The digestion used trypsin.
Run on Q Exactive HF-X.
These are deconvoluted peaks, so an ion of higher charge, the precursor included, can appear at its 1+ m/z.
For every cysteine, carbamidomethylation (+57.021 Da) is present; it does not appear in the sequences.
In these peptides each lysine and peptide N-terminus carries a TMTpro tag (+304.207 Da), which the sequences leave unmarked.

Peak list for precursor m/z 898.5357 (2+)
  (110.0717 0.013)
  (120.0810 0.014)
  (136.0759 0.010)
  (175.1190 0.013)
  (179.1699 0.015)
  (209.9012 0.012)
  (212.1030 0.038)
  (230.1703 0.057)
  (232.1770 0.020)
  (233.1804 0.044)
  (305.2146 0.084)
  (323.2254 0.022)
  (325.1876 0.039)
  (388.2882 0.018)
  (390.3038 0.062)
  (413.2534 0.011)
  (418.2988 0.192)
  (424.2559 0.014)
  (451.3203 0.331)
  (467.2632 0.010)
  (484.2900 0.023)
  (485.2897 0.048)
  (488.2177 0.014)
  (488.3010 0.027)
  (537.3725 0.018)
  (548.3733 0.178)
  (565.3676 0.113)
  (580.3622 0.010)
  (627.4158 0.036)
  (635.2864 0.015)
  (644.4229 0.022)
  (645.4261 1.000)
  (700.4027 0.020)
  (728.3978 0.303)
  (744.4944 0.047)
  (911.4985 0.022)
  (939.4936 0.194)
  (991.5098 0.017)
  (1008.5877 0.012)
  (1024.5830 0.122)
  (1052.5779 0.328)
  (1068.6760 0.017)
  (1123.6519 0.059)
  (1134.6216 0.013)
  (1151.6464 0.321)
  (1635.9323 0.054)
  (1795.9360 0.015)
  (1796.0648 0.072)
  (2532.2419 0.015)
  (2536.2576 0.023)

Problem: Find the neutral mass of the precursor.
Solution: The expression (m/z − 1.00728) × 2 evaluates to 1795.057 Da.

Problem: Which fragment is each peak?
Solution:
y3	645.4261
y1	451.3203
b6	1052.5779
b7	1151.6464
b3	728.3978
b5	939.4936
b1	418.2988
y2	548.3733
a6	1024.5830
b2	565.3676
intact tag	305.2146
parent	1796.0648
a1	390.3038
a7	1123.6519
y4	744.4944
int(PNL)	325.1876
int(PN)	212.1030
y3-H2O	627.4158
a5	911.4985
a3	700.4027
a2	537.3725
y7	1068.6760
imm(F)	120.0810
int(M(diox)PNL)	488.2177
int(PNLV)	424.2559
b7-NH3	1134.6216

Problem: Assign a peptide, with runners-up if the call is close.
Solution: LFM(diox)PNLVPPK (90%)

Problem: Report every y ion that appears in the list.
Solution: y1, y2, y3, y4 and y7.

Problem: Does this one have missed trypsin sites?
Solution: No missed sites.

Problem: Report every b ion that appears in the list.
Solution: b1, b2, b3, b5, b6 and b7.